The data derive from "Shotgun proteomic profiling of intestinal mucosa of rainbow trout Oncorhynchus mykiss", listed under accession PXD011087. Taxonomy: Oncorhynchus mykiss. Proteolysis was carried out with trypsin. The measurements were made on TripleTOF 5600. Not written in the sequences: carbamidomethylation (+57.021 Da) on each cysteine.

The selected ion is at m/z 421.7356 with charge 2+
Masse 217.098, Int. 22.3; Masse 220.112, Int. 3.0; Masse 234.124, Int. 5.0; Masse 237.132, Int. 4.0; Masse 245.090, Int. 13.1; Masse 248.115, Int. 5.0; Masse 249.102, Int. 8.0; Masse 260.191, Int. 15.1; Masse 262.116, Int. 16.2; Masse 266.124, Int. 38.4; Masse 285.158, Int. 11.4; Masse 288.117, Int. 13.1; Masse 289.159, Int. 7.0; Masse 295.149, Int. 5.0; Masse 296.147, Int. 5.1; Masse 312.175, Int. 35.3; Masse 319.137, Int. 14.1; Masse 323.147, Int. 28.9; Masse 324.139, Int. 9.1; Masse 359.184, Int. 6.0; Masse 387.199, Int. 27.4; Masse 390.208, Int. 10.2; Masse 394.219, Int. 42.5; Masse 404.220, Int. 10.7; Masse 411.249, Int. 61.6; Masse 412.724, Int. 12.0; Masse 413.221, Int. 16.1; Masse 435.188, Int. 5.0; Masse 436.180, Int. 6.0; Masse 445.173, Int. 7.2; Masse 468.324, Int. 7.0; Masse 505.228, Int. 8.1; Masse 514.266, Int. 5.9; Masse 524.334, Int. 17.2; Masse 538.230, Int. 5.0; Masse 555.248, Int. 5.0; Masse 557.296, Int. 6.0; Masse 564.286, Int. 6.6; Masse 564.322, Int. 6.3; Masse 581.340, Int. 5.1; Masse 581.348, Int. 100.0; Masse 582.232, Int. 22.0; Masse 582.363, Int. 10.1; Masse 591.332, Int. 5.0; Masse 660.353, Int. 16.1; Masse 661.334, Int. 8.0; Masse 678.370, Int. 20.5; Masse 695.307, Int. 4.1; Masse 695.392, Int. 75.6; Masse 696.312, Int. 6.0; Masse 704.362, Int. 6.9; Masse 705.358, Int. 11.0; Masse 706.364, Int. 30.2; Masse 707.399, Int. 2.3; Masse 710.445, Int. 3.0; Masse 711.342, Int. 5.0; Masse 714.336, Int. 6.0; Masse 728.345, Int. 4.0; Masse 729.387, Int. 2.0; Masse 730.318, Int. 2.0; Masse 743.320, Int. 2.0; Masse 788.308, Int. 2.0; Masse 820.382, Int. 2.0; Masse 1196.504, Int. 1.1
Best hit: FNGLVHR
Reliability: 99%
PTMs: none
Elemental formula: C38H59N13O9
Calculated mass: 841.4559 Da
Error: +0.9 ppm
Neutral mass: 841.457 Da
Stretches of unproven order: H6-R7
Peak labels:
Masse 217.098, Int. 22.3 unknown; Masse 220.112, Int. 3.0 unknown; Masse 234.124, Int. 5.0 a2; Masse 237.132, Int. 4.0 int VH; Masse 245.090, Int. 13.1 b2-NH3; Masse 248.115, Int. 5.0 unknown; Masse 249.102, Int. 8.0 unknown; Masse 260.191, Int. 15.1 unknown; Masse 262.116, Int. 16.2 b2; Masse 266.124, Int. 38.4 unknown; Masse 285.158, Int. 11.4 unknown; Masse 288.117, Int. 13.1 unknown; Masse 289.159, Int. 7.0 unknown; Masse 295.149, Int. 5.0 y2-NH3; Masse 296.147, Int. 5.1 unknown; Masse 312.175, Int. 35.3 y2; Masse 319.137, Int. 14.1 b3; Masse 323.147, Int. 28.9 unknown; Masse 324.139, Int. 9.1 unknown; Masse 359.184, Int. 6.0 unknown; Masse 387.199, Int. 27.4 unknown; Masse 390.208, Int. 10.2 unknown; Masse 394.219, Int. 42.5 y3-NH3; Masse 404.220, Int. 10.7 unknown; Masse 411.249, Int. 61.6 y3; Masse 412.724, Int. 12.0 precursor-H2O++; Masse 413.221, Int. 16.1 precursor-NH3++; Masse 435.188, Int. 5.0 unknown; Masse 436.180, Int. 6.0 unknown; Masse 445.173, Int. 7.2 unknown; Masse 468.324, Int. 7.0 unknown; Masse 505.228, Int. 8.1 unknown; Masse 514.266, Int. 5.9 b5-NH3; Masse 524.334, Int. 17.2 y4; Masse 538.230, Int. 5.0 unknown; Masse 555.248, Int. 5.0 unknown; Masse 557.296, Int. 6.0 unknown; Masse 564.286, Int. 6.6 unknown; Masse 564.322, Int. 6.3 y5-NH3; Masse 581.340, Int. 5.1 unknown; Masse 581.348, Int. 100.0 y5; Masse 582.232, Int. 22.0 unknown; Masse 582.363, Int. 10.1 unknown; Masse 591.332, Int. 5.0 unknown; Masse 660.353, Int. 16.1 unknown; Masse 661.334, Int. 8.0 unknown; Masse 678.370, Int. 20.5 y6-NH3; Masse 695.307, Int. 4.1 unknown; Masse 695.392, Int. 75.6 y6; Masse 696.312, Int. 6.0 unknown; Masse 704.362, Int. 6.9 unknown; Masse 705.358, Int. 11.0 unknown; Masse 706.364, Int. 30.2 unknown; Masse 707.399, Int. 2.3 unknown; Masse 710.445, Int. 3.0 unknown; Masse 711.342, Int. 5.0 unknown; Masse 714.336, Int. 6.0 unknown; Masse 728.345, Int. 4.0 unknown; Masse 729.387, Int. 2.0 unknown; Masse 730.318, Int. 2.0 unknown; Masse 743.320, Int. 2.0 unknown; Masse 788.308, Int. 2.0 unknown; Masse 820.382, Int. 2.0 unknown; Masse 1196.504, Int. 1.1 unknown